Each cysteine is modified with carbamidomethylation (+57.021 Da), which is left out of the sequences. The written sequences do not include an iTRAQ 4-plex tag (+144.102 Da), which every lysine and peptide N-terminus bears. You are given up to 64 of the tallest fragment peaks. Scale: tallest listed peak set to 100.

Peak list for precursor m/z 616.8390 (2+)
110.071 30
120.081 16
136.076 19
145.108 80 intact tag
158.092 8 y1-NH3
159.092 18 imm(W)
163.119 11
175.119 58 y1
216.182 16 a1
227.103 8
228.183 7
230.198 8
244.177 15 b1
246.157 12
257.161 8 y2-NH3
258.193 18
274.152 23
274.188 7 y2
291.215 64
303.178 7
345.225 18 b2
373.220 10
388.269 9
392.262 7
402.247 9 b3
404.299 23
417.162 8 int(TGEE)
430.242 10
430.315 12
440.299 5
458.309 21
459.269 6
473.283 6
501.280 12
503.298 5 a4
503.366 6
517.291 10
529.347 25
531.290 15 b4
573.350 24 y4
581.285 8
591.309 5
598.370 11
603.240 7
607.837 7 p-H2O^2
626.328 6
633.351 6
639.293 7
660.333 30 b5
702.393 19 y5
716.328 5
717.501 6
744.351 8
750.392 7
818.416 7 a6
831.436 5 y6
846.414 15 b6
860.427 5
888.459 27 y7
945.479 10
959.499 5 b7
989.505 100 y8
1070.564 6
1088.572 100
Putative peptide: VTGEEWLVR 0.99
Mods: only the fixed ones
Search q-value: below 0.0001
From protein: Major vault protein (Mvp, Q9EQK5)
Residues: 191-199
Taxon: Mus musculus
Measured neutral mass: 1231.663 Da
Order not fixed by the main ion series: none

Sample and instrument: Species sampled: Mus musculus. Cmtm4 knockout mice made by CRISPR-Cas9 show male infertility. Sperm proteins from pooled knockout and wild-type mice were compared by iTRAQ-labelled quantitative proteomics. Conditions of this sample: material: sperm; itraq mix: Cmtm4 knockout and wild type. The proteins were cleaved with trypsin. Measurements were performed with Q Exactive as the instrument.